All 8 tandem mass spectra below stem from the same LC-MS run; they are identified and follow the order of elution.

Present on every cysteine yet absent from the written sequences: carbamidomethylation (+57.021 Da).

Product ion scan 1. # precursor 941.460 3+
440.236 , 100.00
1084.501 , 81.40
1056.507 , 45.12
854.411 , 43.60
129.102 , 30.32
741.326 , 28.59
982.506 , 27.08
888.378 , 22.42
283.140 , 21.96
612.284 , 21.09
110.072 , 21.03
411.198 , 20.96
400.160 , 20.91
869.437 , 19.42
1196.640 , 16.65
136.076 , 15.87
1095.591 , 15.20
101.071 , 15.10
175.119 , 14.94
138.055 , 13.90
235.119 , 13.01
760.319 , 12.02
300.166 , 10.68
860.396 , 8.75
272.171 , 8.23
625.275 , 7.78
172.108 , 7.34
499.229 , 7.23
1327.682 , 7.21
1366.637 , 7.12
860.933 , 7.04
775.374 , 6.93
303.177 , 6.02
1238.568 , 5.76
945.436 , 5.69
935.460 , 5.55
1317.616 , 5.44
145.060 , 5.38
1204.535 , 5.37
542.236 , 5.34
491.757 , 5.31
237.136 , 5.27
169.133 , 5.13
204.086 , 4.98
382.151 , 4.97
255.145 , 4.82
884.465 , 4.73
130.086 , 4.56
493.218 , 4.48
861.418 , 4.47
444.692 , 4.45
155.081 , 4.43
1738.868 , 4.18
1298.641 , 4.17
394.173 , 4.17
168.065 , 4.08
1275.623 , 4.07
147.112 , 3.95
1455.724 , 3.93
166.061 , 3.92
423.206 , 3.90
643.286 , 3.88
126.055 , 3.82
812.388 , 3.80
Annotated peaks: 101.07 (Q immonium) | 110.07 (H immonium) | 145.06 (b2) | 155.08 (PG internal) | 175.12 (y1) | 283.14 (PGQ internal) | 303.18 (y3) | 411.20 (PGQQ internal) | 423.21 (y4-NH3) | 440.24 (y4) | 444.69 (b8++) | 491.76 (y9++) | 493.22 (b9++) | 542.24 (PGQQM internal) | 612.28 (y6) | 643.29 (PGQQMT internal) | 741.33 (y7) | 760.32 (b7) | 854.41 (y8) | 860.93 (y16-NH3++) | 869.44 (y16++) | 888.38 (b8) | 982.51 (y9) | 1056.51 (a10) | 1084.50 (b10) | 1095.59 (y10) | 1196.64 (y11) | 1238.57 (b12) | 1327.68 (y12) | 1366.64 (b13) | 1455.72 (y13)
Potential peptides:
1. SGQSEDRQPVPGQQMTLKIEGDHGAR with an M+1 precursor - 0.90

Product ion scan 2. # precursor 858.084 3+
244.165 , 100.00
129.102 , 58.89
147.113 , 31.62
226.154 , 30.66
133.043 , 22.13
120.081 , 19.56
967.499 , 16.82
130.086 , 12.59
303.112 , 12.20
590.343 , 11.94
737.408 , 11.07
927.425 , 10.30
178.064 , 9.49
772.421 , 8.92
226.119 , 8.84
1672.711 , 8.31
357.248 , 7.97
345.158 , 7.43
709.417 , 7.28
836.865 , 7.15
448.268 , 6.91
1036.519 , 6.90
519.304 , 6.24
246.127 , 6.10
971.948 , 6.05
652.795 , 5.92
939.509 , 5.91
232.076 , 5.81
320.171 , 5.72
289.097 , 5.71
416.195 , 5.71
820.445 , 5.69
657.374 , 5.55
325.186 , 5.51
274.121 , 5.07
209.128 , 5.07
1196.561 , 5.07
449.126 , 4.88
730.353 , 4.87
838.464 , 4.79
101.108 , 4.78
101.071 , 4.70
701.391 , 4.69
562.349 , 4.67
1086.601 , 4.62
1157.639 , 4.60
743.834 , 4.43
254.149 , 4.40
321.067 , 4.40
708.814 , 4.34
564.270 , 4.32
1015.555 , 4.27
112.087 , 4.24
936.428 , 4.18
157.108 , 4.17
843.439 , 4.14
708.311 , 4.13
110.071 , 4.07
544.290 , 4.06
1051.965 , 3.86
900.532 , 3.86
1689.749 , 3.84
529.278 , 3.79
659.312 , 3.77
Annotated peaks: 101.07 (Q immonium) | 101.11 (K immonium) | 112.09 (R-NH3 immonium) | 120.08 (F immonium) | 129.10 (y1-H2O) | 130.09 (y1-NH3) | 133.04 (C(cam) immonium) | 147.11 (y1) | 226.15 (y2-H2O) | 232.08 (AC internal) | 244.17 (y2) | 246.13 (CL-CO internal) | 274.12 (CL internal) | 289.10 (CQ internal) | 303.11 (AAC internal) | 320.17 (b2) | 321.07 (CC internal) | 345.16 (ACL internal) | 357.25 (y3) | 416.20 (AACL internal) | 448.27 (b3) | 449.13 (CCQ internal) | 519.30 (b4) | 562.35 (a5) | 564.27 (b9++) | 590.34 (b5) | 701.39 (y6) | 708.31 (b11++) | 708.81 (b11++ M+1) | 709.42 (a6) | 737.41 (b6) | 743.83 (b12++) | 820.45 (b7-H2O) | 836.87 (b14++) | 838.46 (b7) | 900.53 (y8) | 927.43 (b16-H2O++) | 936.43 (b16++) | 939.51 (a8) | 967.50 (b8) | 971.95 (b17++) | 1015.56 (y9) | 1051.97 (b18++) | 1086.60 (y10) | 1157.64 (y11) | 1672.71 (b14)
Potential peptides:
1. RYKAAFTECCQAADKAACLLPK - 0.99

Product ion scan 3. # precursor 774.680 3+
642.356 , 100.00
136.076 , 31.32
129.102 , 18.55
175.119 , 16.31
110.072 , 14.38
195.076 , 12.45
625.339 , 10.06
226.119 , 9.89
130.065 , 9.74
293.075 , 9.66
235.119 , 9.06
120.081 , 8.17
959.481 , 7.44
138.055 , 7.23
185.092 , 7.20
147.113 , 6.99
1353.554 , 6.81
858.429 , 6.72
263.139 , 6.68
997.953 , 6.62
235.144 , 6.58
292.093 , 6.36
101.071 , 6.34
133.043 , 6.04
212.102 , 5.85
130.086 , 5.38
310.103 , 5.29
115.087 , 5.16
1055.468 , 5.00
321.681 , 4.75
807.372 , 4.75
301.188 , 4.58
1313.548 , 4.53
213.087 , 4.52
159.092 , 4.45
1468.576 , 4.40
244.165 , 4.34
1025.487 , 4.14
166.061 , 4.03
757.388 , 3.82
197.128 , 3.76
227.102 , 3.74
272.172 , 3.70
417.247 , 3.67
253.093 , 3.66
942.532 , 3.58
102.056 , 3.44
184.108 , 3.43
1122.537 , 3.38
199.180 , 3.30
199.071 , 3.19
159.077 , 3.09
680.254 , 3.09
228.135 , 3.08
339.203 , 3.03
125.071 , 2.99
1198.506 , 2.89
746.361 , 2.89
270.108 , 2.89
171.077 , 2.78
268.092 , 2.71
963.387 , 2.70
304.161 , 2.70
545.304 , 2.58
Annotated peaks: 101.07 (Q immonium) | 102.06 (E immonium) | 133.04 (C(cam) immonium) | 136.08 (Y immonium) | 159.09 (W immonium) | 175.12 (y1) | 184.11 (a2) | 185.09 (PD-CO internal) | 195.08 (b2-NH3) | 212.10 (b2) | 213.09 (PD internal) | 226.12 (PQ internal) | 270.11 (PDG internal) | 304.16 (y2) | 310.10 (b3-NH3) | 321.68 (y5++) | 339.20 (PQI internal) | 417.25 (y3) | 545.30 (y4) | 642.36 (y5) | 757.39 (y6) | 858.43 (y7) | 959.48 (y8) | 997.95 (y16++) | 1055.47 (y17++) | 1122.54 (y9)
Potential peptides:
1. NPDGSERPWCYTTDPQIER with an M+1 precursor - 0.90

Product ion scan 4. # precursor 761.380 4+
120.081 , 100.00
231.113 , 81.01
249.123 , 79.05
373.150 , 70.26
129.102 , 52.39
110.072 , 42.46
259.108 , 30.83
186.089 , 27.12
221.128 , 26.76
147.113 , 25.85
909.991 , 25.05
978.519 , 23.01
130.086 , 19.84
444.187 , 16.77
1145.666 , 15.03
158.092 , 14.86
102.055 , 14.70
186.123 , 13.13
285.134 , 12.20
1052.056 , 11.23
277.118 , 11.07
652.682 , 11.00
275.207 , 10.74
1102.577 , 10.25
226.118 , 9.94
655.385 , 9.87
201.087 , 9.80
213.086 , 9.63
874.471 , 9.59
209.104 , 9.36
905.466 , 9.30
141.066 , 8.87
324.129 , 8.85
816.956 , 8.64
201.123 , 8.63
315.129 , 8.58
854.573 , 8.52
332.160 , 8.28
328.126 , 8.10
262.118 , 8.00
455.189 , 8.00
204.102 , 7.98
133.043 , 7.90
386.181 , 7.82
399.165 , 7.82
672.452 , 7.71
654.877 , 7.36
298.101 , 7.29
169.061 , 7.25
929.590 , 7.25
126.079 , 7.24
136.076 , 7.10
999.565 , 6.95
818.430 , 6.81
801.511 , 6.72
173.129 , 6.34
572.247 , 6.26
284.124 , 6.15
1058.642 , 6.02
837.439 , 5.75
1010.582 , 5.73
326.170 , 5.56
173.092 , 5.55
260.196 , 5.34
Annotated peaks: 102.06 (a1) | 110.07 (H immonium) | 120.08 (F immonium) | 129.10 (y1-H2O) | 130.09 (y1-NH3) | 133.04 (C(cam) immonium) | 147.11 (y1) | 158.09 (NA-CO internal) | 173.09 (AE-CO internal) | 173.13 (LS-CO internal) | 186.09 (NA internal) | 201.09 (AE internal) | 201.12 (LS internal) | 209.10 (HA internal) | 249.12 (a2) | 259.11 (b2-H2O) | 262.12 (FN internal) | 275.21 (y2) | 277.12 (b2) | 285.13 (FH internal) | 315.13 (NAE internal) | 324.13 (HAD internal) | 373.15 (b3-H2O) | 386.18 (TFH internal) | 444.19 (b4-H2O) | 652.68 (y16+++) | 672.45 (y5) | 816.96 (y13++) | 874.47 (y14++) | 909.99 (y15++) | 929.59 (y7) | 978.52 (y16++) | 1052.06 (y17++) | 1102.58 (y18++) | 1145.67 (y9)
Potential peptides:
1. EFNAETFTFHADICTLSEKERQIKK - 0.99

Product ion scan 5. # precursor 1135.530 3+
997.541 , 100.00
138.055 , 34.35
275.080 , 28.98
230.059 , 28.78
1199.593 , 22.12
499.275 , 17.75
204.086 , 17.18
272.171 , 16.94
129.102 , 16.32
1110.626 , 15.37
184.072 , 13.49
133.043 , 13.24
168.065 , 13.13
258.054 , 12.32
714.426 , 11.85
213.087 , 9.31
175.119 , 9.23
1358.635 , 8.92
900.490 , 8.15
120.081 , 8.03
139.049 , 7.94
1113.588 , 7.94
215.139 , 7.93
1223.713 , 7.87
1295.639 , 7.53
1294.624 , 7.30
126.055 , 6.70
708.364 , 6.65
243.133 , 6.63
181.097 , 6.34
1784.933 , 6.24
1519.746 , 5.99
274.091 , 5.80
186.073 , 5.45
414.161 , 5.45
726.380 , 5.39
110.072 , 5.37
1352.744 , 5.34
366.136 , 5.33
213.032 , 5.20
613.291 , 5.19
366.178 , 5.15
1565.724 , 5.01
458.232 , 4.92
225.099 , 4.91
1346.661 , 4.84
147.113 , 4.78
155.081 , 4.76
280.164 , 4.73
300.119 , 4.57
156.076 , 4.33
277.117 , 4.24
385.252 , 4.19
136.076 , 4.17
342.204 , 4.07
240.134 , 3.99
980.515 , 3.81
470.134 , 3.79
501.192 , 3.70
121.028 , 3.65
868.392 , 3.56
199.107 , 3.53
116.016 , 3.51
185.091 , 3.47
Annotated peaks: 120.08 (F immonium) | 133.04 (a1) | 155.08 (GP internal) | 175.12 (y1) | 185.09 (PD-CO internal) | 213.09 (PD internal) | 215.14 (LE-CO internal) | 243.13 (LE internal) | 258.05 (b2-NH3) | 272.17 (y2) | 275.08 (b2) | 277.12 (FE internal) | 300.12 (PDS internal) | 385.25 (y3) | 414.16 (NPDS internal) | 470.13 (b4-NH3) | 499.28 (y9++) | 501.19 (PDSNS internal) | 613.29 (PGESNK internal) | 714.43 (y6) | 900.49 (y8) | 980.52 (y9-NH3) | 997.54 (y9) | 1110.63 (y10) | 1223.71 (y11) | 1352.74 (y12) | 1784.93 (y16)
Potential peptides:
1. CNPDSNSANCLEEKGPMFELLPGESNKIPR with an M+1 precursor - 0.85

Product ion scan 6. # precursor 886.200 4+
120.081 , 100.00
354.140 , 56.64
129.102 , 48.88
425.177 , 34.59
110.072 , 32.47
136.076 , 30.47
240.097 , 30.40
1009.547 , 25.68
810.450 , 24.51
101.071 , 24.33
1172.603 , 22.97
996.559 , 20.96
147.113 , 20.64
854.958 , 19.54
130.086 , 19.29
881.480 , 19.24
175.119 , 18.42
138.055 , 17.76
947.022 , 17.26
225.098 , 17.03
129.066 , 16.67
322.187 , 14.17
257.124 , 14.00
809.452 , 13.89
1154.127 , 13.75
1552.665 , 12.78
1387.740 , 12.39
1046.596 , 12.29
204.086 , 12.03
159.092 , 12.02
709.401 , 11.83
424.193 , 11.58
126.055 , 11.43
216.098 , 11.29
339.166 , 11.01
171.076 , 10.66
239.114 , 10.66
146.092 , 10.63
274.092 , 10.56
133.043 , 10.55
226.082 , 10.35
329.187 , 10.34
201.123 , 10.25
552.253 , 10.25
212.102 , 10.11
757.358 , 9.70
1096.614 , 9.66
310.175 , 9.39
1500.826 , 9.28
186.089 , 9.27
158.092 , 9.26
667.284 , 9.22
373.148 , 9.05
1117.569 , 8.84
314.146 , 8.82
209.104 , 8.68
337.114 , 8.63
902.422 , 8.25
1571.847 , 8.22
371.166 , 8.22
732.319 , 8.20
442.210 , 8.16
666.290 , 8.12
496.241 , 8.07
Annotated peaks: 101.07 (a1) | 110.07 (H immonium) | 120.08 (F immonium) | 129.07 (GA internal) | 129.10 (y1-H2O) | 130.09 (y1-NH3) | 136.08 (Y immonium) | 147.11 (y1) | 158.09 (NA-CO internal) | 186.09 (NA internal) | 201.12 (TV internal) | 209.10 (HA internal) | 239.11 (b2-H2O) | 240.10 (b2-NH3) | 257.12 (b2) | 314.15 (QNA internal) | 322.19 (ALH internal) | 354.14 (b3-NH3) | 371.17 (b3) | 424.19 (b4-H2O) | 425.18 (b4-NH3) | 442.21 (b4) | 552.25 (b5-H2O) | 666.29 (b7-H2O) | 667.28 (b7-NH3) | 709.40 (y6) | 810.45 (y7) | 854.96 (y16++) | 881.48 (y8) | 947.02 (y18++) | 996.56 (y19++) | 1009.55 (y10) | 1096.61 (y21++) | 1154.13 (y22++) | 1172.60 (y11) | 1387.74 (y13) | 1500.83 (y14) | 1571.85 (y15)
Potential peptides:
1. QQNAQGGFSSTQDTVVALHALSKYGAATFTRTGK with an M+1 precursor - 0.85

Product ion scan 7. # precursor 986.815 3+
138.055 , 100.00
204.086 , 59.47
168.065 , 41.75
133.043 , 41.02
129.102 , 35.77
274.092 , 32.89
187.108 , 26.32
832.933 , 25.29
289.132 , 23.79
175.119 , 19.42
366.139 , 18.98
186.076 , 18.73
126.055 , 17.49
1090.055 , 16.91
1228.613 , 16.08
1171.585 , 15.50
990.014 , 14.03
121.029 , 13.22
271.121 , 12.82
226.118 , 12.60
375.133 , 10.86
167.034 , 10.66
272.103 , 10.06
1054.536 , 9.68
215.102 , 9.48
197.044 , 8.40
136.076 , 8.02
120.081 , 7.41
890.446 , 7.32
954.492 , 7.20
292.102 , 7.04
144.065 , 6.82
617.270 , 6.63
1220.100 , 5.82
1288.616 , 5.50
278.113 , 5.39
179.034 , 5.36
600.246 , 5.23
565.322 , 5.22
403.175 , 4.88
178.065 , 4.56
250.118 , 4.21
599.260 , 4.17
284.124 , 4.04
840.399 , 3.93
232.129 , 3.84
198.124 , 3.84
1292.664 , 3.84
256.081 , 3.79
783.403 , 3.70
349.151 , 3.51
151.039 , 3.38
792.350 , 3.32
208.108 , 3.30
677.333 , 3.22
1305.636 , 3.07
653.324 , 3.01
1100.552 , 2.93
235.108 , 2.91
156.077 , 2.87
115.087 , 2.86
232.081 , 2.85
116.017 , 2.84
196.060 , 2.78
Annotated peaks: 120.08 (F immonium) | 133.04 (C(cam) immonium) | 136.08 (Y immonium) | 175.12 (y1) | 187.11 (a2) | 215.10 (b2) | 349.15 (NYA internal) | 375.13 (b3) | 403.18 (CKN internal) | 565.32 (y4) | 599.26 (b5-H2O) | 600.25 (b5-NH3) | 617.27 (b5) | 653.32 (y10++) | 677.33 (y5-NH3) | 783.40 (y12++) | 832.93 (y13++) | 840.40 (y6-NH3) | 890.45 (y14++) | 954.49 (y15++) | 990.01 (y16++) | 1054.54 (y17++) | 1090.06 (y18++) | 1100.55 (y8-NH3) | 1171.59 (y19++) | 1220.10 (y20-NH3++) | 1228.61 (y20++) | 1288.62 (y10-NH3) | 1292.66 (y21++) | 1305.64 (y10)
Potential peptides:
1. DVCKNYAEAKDVFLGMFLYEYARR - 0.99

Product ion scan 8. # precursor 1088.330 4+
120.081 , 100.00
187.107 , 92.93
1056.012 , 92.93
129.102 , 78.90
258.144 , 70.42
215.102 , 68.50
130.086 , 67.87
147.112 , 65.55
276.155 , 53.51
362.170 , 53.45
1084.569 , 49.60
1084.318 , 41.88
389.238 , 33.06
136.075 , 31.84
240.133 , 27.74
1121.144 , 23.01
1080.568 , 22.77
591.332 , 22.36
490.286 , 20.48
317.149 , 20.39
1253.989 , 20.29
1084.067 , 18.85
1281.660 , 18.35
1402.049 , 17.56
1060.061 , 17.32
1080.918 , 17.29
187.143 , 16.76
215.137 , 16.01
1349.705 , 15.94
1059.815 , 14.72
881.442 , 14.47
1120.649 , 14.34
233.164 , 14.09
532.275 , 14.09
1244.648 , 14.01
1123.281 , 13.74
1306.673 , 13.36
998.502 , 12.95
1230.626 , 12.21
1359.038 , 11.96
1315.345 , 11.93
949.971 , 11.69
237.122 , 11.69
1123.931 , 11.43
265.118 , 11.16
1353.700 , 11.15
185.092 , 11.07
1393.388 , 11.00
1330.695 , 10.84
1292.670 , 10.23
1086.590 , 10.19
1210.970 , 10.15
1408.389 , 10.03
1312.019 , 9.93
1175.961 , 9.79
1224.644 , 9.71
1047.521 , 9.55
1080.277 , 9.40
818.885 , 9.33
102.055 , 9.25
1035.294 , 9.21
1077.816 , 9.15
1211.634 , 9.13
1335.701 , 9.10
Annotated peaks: 102.06 (E immonium) | 120.08 (F immonium) | 129.10 (y1-H2O) | 130.09 (y1-NH3) | 136.08 (Y immonium) | 147.11 (y1) | 187.11 (a2) | 187.14 (TL-CO internal) | 215.10 (b2) | 215.14 (TL internal) | 237.12 (TY-CO internal) | 258.14 (y2-H2O) | 265.12 (TY internal) | 276.16 (y2) | 362.17 (b3) | 389.24 (y3) | 490.29 (y4) | 532.28 (b5) | 591.33 (y5) | 881.44 (b14++) | 949.97 (b15++) | 998.50 (b16++) | 1056.01 (b17++) | 1084.07 (p-NH3++++) | 1084.32 (p-NH3++++ M+1) | 1084.57 (p-NH3++++ M+2) | 1120.65 (y19++) | 1121.14 (y19++ M+1) | 1210.97 (b30+++) | 1253.99 (b31+++) | 1292.67 (y32+++) | 1359.04 (b34+++) | 1402.05 (b35+++)
Potential peptides:
1. DVFLGMFLYEYARRHPDYSVVLLLRLAKTYETTLEK - 0.90

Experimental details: The origin of the sample is Homo sapiens. Recorded for this sample: material: peripheral blood mononuclear cell culture supernatant; treatment: untreated control; extract: secreted proteins; method: Q Exactive shotgun proteomics. Enzyme used for proteolysis: trypsin. MS/MS fragmentation: HCD.